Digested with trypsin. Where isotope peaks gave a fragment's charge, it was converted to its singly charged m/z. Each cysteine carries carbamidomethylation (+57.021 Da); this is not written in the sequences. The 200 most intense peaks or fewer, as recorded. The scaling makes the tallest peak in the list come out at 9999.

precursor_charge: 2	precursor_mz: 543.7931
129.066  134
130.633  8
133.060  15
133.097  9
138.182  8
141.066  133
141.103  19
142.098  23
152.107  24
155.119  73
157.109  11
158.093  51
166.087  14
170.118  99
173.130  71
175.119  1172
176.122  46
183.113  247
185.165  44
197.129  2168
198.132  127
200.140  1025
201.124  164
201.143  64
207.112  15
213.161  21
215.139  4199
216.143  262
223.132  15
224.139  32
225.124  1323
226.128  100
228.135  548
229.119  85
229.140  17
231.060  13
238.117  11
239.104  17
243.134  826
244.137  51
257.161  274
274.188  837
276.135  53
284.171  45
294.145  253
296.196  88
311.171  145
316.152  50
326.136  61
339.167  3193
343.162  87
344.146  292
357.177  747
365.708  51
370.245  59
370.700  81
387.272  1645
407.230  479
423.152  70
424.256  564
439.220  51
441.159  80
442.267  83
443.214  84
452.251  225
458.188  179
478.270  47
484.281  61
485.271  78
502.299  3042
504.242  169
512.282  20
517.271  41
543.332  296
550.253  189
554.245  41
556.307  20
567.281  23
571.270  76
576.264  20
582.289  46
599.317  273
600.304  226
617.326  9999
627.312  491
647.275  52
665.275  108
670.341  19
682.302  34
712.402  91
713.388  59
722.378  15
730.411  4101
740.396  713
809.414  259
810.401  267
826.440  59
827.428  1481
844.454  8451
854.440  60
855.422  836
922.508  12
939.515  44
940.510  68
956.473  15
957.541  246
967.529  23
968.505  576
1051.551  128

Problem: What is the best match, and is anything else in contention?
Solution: ELNIDDIVR
Certainty: very strong
Competing matches: n/a

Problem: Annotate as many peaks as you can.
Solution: 175.119 (y1), 274.188 (y2), 387.272 (y3), 502.299 (y4), 617.326 (y5), 730.411 (y6), 365.708 (y6++), 844.454 (y7), 957.541 (y8), 243.134 (b2), 357.177 (b3), 157.109 (y1-H2O), 158.093 (y1-NH3), 257.161 (y2-NH3), 370.245 (y3-NH3), 485.271 (y4-NH3), 599.317 (y5-H2O), 600.304 (y5-NH3), 712.402 (y6-H2O), 713.388 (y6-NH3), 826.440 (y7-H2O), 827.428 (y7-NH3), 940.510 (y8-NH3), 225.124 (b2-H2O), 339.167 (b3-H2O), 452.251 (b4-H2O), 567.281 (b5-H2O), 682.302 (b6-H2O), 215.139 (a2), 185.165 (int IV-CO), 200.140 (int LN-CO), 201.124 (int ID-CO), 213.161 (int IV), 228.135 (int LN), 229.119 (int ID), 231.060 (int DD), 343.162 (int NID), 344.146 (int IDD), 443.214 (int DDIV), 458.188 (int NIDD), 176.122 (y1 iso1), 201.143 (int LN-CO iso1), 216.143 (a2 iso1), 226.128 (b2-H2O iso1), 229.140 (int LN iso1), 244.137 (b2 iso1)

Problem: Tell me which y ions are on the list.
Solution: y1, y2, y3, y4, y5, y6, y7 and y8.

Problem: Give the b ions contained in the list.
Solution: b2 and b3.

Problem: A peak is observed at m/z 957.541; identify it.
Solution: That peak, m/z 957.541, is y8: the last 8 residues (LNIDDIVR), charge 1+.